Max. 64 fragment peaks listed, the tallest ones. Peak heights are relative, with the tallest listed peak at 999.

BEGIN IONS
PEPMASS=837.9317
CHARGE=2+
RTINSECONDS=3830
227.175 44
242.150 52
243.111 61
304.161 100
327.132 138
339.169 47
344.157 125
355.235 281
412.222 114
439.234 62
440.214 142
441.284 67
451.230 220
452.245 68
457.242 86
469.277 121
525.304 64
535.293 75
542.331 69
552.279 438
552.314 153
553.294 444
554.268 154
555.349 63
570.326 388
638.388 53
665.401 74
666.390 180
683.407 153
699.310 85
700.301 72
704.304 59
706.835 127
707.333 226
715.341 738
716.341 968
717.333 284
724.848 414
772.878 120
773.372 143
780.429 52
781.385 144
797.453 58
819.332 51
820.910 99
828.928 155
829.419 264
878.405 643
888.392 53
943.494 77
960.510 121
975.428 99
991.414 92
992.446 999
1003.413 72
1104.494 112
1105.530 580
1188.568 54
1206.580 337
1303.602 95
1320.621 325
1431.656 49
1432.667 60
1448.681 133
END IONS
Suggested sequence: LLQNTLNYYTFER
Posterior probability: 0.99
Formula: C77H115N19O23
Explained intensity: 71%
Cleavages seen: 11 of 12
Residues the ladder does not order: E12-R13
What each peak is:
- b2, 227.175
- int(LQ), 242.150
- int(QN), 243.111
- y2, 304.161
- int(YY), 327.132
- int(QNT), 344.157
- b3, 355.235
- a4, 441.284
- y3, 451.230
- int(LQNT), 457.242
- b4, 469.277
- a5, 542.331
- y4, 552.279
- b5-H2O, 552.314
- b5-NH3, 553.294
- b5, 570.326
- b6-H2O, 665.401
- b6, 683.407
- y5, 715.341
- y11++, 724.848
- y12-NH3++, 772.878
- b7-NH3, 780.429
- y12++, 781.385
- b7, 797.453
- precursor-H2O++, 828.928
- precursor-NH3++, 829.419
- y6, 878.405
- b8-NH3, 943.494
- b8, 960.510
- y7-NH3, 975.428
- y7, 992.446
- y8, 1105.530
- y9-H2O, 1188.568
- y9, 1206.580
- y10-NH3, 1303.602
- y10, 1320.621
- y11-NH3, 1431.656
- y11-NH3 isotope, 1432.667
- y11, 1448.681

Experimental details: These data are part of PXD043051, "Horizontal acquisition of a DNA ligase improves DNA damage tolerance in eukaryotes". The analysed material came from Adineta vaga. The sample: material: whole animal soluble protein extract. Cleaved with trypsin. Run on timsTOF Pro.